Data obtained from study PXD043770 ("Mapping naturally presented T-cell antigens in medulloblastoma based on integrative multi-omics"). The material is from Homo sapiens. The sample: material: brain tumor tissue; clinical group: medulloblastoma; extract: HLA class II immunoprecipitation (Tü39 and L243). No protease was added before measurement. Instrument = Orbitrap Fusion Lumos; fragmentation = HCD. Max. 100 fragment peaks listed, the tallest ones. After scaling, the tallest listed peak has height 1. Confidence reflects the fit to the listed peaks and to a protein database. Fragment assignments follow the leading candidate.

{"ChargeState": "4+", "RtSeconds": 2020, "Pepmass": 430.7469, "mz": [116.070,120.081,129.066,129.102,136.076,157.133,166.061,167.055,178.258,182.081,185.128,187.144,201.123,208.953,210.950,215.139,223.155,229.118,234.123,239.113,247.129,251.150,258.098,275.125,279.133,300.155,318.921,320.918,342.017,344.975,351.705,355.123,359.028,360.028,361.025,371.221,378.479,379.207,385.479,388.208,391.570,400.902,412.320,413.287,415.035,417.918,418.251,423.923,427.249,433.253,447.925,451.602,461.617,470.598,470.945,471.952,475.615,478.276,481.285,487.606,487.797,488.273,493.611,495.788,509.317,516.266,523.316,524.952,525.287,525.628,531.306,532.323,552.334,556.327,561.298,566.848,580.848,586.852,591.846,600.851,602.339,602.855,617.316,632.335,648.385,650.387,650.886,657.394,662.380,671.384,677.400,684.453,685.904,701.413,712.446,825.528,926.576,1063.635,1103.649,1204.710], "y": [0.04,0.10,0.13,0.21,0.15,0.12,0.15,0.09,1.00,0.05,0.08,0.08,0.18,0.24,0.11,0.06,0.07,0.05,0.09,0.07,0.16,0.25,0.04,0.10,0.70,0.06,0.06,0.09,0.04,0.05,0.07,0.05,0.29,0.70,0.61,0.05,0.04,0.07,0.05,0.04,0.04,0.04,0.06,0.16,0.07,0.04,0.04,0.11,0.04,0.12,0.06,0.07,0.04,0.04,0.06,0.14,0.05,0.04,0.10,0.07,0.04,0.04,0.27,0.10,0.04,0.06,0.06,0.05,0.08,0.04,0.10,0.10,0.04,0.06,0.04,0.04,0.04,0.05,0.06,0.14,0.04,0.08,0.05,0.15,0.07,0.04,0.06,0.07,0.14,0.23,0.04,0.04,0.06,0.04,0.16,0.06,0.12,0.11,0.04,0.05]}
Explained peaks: {"b2+": 129.066, "Y immonium": 136.076, "y1+": 182.081, "y2+": 279.133, "b6-H2O++": 300.155, "b4+": 379.207, "int. IHH": 388.208, "y12+++": 447.925, "b14+++": 481.285, "a5+": 488.273, "y13+++": 493.611, "y9++": 495.788, "b5+": 516.266, "y14+++": 531.306, "y10++": 552.334, "y11++": 602.855, "b6+": 617.316, "b12++": 650.387, "b12++ 13C": 650.886, "y12-H2O++": 662.380, "y12++": 671.384, "b13++": 685.904, "y10+": 1103.649, "y11+": 1204.710}
Potential peptides:
1) GAIHHTISVRVKAAPY (prob. 99%)
Calculated mass: 1718.9580 Da | Mass error: +0.3 ppm | Explained intensity: 24% | Bonds covered: 10 of 15 | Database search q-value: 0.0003 | From protein: Neuronal cell adhesion molecule (NRCAM, Q92823) | Position in protein: 347-362 | Taxon: Homo sapiens | Order taken from the database: G1-A2, S8-K12